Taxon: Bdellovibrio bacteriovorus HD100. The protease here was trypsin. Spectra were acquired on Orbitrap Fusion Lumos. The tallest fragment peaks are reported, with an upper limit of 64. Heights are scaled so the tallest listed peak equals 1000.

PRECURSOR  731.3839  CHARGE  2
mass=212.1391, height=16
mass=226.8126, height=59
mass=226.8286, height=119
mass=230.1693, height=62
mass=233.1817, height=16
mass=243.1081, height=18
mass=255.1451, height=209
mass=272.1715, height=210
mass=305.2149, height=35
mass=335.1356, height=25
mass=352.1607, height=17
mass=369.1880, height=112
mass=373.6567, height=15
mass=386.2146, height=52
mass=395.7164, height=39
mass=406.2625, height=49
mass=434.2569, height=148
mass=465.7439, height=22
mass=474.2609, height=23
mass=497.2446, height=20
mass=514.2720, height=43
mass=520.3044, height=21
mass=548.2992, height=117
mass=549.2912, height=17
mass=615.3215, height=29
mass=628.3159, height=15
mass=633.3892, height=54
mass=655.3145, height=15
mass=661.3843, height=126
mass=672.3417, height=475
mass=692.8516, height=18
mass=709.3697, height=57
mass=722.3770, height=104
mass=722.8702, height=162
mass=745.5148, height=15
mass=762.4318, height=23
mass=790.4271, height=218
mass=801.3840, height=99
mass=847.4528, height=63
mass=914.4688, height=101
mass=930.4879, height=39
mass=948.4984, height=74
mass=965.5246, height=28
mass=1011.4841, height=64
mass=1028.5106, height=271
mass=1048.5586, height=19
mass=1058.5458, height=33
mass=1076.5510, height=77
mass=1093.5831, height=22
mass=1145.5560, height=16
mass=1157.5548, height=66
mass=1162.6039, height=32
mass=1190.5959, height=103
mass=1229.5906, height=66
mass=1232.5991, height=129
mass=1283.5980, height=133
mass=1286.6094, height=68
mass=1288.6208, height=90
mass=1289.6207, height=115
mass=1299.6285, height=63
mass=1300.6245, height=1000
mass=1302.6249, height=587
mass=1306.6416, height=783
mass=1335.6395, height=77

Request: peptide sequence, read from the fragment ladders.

Precursor m/z 731.3839 at 2+ works out to 1460.753 Da neutral mass.

y series, reading in from the C-terminus, initial value water plus a proton (19.018):
y2 272.1715: +253.1537 = possibly P + R (order not shown)
y3 386.2146: +114.0431 = N
y4 514.2720: +128.0574 = Q
y5 615.3215: +101.0495 = T
y6 672.3417: +57.0202 = G
y7 801.3840: +129.0423 = E
y8 914.4688: +113.0848 = L/I
y9 1028.5106: +114.0418 = N
The gap from the last y ion to the whole peptide (MH+) is 433.25, which corresponds to E with the terminal +304.21

The b series is read from the N-terminus and starts from a proton (1.007):
b1 434.2569: +433.2496 = E with the terminal +304.21
b2 548.2992: +114.0423 = N
b3 661.3843: +113.0851 = L/I
b4 790.4271: +129.0428 = E
b5 847.4528: +57.0257 = G
b6 948.4984: +101.0456 = T
b7 1076.5510: +128.0526 = Q
b8 1190.5959: +114.0449 = N
Remaining mass between the last b ion and MH+ - H2O: 253.15 = possibly P + R (order not shown)

Combined: [+304.2071]-ENLEGTQN[253.1537]. These steps give only the mass of each gap. I and L are not distinguished.

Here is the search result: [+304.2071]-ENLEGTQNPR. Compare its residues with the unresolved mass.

253.1537 Da is PR, whose residues add up to 253.154.
Calculated mass 1460.754 Da; observed 1460.753 Da.

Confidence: firm, 99%
Peak assignments:
243.11,internal-QN
255.15,y2-NH3
272.17,y2
305.21,whole tag
369.19,y3-NH3
386.21,y3
406.26,a1
434.26,b1
497.24,y4-NH3
514.27,y4
520.30,a2
548.30,b2
615.32,y5
633.39,a3
655.31,y6-NH3
661.38,b3
672.34,y6
722.38,prec-H2O(2+)
722.87,prec-NH3(2+)
762.43,a4
790.43,b4
801.38,y7
847.45,b5
914.47,y8
930.49,b6-H2O
948.50,b6
1011.48,y9-NH3
1028.51,y9
1048.56,a7
1058.55,b7-H2O
1076.55,b7
1162.60,a8
1190.60,b8